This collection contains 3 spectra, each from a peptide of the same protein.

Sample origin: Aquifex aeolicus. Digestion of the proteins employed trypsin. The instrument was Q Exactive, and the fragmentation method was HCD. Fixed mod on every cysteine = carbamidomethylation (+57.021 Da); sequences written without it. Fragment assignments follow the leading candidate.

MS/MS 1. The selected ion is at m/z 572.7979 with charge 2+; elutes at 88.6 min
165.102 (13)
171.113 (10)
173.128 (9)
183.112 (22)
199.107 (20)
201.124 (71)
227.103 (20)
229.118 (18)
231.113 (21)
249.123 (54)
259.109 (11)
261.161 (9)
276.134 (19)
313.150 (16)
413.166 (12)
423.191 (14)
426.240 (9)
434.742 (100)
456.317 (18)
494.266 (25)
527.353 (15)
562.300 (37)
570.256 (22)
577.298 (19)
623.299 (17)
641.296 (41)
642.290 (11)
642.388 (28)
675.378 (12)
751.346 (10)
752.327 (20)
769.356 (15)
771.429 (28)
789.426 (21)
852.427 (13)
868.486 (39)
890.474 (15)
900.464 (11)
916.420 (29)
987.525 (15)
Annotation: y8^2 434.742, a2 249.123, y8 868.486, y6 642.388, y7 771.429, y4 456.317, y5 527.353, internal-PEDA 413.166, b2-H2O 259.109
Candidate: EFPEDAPLVK
Confidence in the match: firm
Further peaks fit a co-eluting peptide: EVFQAFM(+15.99)EK, charge 2, m/z 572.77; its peaks: b2 229.118, y3 423.191, y4 570.256, y5 641.296, y6 769.356, y7 916.420

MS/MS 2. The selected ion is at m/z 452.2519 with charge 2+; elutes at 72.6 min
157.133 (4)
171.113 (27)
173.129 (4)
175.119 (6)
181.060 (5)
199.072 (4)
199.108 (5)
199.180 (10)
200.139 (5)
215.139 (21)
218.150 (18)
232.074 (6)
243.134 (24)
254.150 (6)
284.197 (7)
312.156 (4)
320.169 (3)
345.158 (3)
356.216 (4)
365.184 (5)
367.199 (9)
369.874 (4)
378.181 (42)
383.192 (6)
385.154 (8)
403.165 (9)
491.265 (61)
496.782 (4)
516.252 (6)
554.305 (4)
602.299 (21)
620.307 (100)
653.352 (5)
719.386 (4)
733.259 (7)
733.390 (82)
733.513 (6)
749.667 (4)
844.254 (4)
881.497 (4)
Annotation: y5 620.307, y6 733.390, y4 491.265, y3 378.181, b2 171.113, internal-IE 243.134, y5-H2O 602.299, internal-IE-CO 215.139, y2 218.150, internal-ELC 403.165, y6^2 367.199, internal-ELC-H2O 385.154, b3 284.197, internal-CA 232.074, internal-IELC 516.252, y2-H2O 200.139, internal-LIE 356.216, internal-LCA 345.158
Candidate: GLIELCAK
Confidence in the match: firm

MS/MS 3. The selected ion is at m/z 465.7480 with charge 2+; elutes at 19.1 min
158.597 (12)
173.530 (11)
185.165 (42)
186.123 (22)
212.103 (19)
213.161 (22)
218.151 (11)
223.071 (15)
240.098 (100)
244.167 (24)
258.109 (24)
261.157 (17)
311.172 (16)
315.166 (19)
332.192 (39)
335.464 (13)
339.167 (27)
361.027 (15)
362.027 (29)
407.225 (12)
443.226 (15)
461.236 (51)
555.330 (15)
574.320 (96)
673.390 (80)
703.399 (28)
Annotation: b2-H2O 240.098, y5 574.320, y6 673.390, y4 461.236, internal-VL-CO 185.165, y3 332.192, b3-H2O 339.167, b2 258.109, internal-VL 213.161, y3-NH3 315.166, y4-H2O 443.226, y2 218.151
Candidate: EQVLENAK
Confidence in the match: firm

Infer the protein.
Tyrosine--tRNA ligase (tyrS, O67632).

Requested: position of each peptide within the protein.
EQVLENAK (94-101), GLIELCAK (132-139), EFPEDAPLVK (315-324).

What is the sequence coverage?
Sequence coverage is 7% (26 of 392 residues).